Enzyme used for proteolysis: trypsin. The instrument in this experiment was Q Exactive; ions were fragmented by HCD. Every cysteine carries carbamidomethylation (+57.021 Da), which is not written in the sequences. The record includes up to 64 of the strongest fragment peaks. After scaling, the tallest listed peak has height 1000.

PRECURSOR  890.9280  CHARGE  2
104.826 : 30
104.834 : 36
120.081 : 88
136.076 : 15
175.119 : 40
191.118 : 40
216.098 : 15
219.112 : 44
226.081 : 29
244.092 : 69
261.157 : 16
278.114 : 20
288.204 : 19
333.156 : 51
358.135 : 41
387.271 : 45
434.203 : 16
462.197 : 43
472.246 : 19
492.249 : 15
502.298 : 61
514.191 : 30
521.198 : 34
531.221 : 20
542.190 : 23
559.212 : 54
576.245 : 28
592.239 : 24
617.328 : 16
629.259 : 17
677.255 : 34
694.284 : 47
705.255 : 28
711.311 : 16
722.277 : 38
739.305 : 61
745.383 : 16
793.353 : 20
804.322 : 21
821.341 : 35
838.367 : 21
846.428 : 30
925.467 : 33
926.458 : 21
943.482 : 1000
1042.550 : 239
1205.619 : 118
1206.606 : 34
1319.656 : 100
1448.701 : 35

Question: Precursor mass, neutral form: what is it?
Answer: Mass (neutral) 1779.841 Da, computed as (m/z − 1.00728) × 2.

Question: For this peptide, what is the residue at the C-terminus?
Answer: Arginine, symbol R.

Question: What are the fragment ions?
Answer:
| m/z | ion |
|---|---|
| 175.12 | y1 +R |
| 288.20 | y2 +L |
| 387.27 | y3 +V |
| 502.30 | y4 +D |
| 617.33 | y5 +D |
| 745.38 | y6 +Q |
| 846.43 | y7 +T |
| 943.48 | y8 +P |
| 472.25 | y8^2+ |
| 1042.55 | y9 +V |
| 1205.62 | y10 +Y |
| 1319.66 | y11 +N |
| 1448.70 | y12 +E |
| 219.11 | b2 +FA |
| 333.16 | b3 +N |
| 462.20 | b4 +E |
| 576.25 | b5 +N |
| 739.31 | b6 +Y |
| 838.37 | b7 +V |
| 925.47 | y8-18 |
| 926.46 | y8-17 |
| 559.21 | b5-17 |
| 722.28 | b6-17 |
| 821.34 | b7-17 |
| 191.12 | a2 |
| 434.20 | a4 |
| 711.31 | a6 |
| 216.10 | NE-28 internal |
| 226.08 | NE-18 internal |
| 244.09 | NE internal |
| 278.11 | NY internal |
| 358.14 | NEN internal |
| 521.20 | NENY internal |
| 120.08 | F immonium |
| 136.08 | Y immonium |

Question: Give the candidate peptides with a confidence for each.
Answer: FANENYVPTQDDVLR (prob. 99%)

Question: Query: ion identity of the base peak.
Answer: m/z 943.482 is y8: the last 8 residues (PTQDDVLR), charge 1+.

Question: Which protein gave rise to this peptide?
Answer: Guanine nucleotide-binding protein alpha-5 subunit (gpaE, P34043, Dictyostelium discoideum), residues 157 to 171.

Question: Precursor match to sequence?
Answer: The computed m/z is 890.9287; the error is therefore -0.7 ppm.